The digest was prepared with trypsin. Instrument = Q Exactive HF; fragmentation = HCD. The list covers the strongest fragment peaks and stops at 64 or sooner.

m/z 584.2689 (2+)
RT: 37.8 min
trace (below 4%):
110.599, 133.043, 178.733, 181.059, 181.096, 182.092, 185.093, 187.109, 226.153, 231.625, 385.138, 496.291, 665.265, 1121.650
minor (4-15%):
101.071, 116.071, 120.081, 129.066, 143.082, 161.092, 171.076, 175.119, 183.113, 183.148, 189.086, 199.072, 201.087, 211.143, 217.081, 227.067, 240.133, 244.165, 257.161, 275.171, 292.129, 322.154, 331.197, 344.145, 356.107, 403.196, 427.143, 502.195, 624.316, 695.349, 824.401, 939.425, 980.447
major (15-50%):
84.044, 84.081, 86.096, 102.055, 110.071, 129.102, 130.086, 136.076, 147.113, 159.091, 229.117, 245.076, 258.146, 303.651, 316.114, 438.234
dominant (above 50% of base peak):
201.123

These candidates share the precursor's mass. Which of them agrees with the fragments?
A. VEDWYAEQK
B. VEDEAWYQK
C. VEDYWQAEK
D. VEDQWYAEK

(B)
b and y ion matches: 6 for A, 9 for B, 5 for C and 5 for D.

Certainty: firm, 99%
Identified fragments:
147.11,y1
275.17,y2
438.23,y3
624.32,y4
695.35,y5
824.40,y6
939.43,y7
229.12,b2
344.15,b3
129.10,y1-H2O
130.09,y1-NH3
257.16,y2-H2O
258.15,y2-NH3
201.12,a2
201.09,int. EA
217.08,int. ED-CO
227.07,int. ED-H2O
245.08,int. ED
292.13,int. YQ
316.11,int. DEA
502.20,int. DEAW
84.04,immonium E-H2O
84.08,immonium K-NH3
101.07,immonium Q
102.06,immonium E
136.08,immonium Y
159.09,immonium W